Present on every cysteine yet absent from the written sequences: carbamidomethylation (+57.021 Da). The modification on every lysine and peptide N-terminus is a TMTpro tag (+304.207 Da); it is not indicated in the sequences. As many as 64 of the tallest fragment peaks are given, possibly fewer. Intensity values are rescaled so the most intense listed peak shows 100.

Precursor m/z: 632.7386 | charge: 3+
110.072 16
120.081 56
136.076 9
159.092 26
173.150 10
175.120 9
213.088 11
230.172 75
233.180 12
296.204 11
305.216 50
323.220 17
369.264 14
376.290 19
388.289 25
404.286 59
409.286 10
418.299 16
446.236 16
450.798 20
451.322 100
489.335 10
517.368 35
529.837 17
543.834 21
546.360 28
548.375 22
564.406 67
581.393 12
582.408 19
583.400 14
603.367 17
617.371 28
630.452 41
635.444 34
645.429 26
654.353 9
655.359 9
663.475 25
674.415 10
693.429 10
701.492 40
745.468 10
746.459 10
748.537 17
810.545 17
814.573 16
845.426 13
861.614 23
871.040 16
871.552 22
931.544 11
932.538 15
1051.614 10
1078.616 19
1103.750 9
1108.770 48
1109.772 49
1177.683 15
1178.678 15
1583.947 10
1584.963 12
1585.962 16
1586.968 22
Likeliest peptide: KYWFVLK
Estimated probability: 99%
Molecular formula: C76[13C]21H149N13[15N]6O18
Calculated mass: 1895.1855 Da
Mass error: +4.5 ppm
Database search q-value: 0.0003
Protein match: Connector enhancer of kinase suppressor of ras 2 (Cnksr2, Q80YA9)
Protein positions: 593-599
Species: Mus musculus
Order not fixed by the main ion series: none
Ions assigned: 120.081 -> imm F | 136.076 -> imm Y | 159.092 -> imm W | 305.216 -> whole tag | 369.264 -> b(1)^2 | 450.798 -> b(2)^2 | 451.322 -> y(1) | 543.834 -> b(3)^2 | 564.406 -> y(2) | 617.371 -> b(4)^2 | 663.475 -> y(3) | 810.545 -> y(4)

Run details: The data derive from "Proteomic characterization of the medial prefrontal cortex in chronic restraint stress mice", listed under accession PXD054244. Organism of origin: Mus musculus. Recorded for this sample: material: medial prefrontal cortex. Proteins were cut into peptides with trypsin. Analysis was carried out on Orbitrap Fusion Lumos.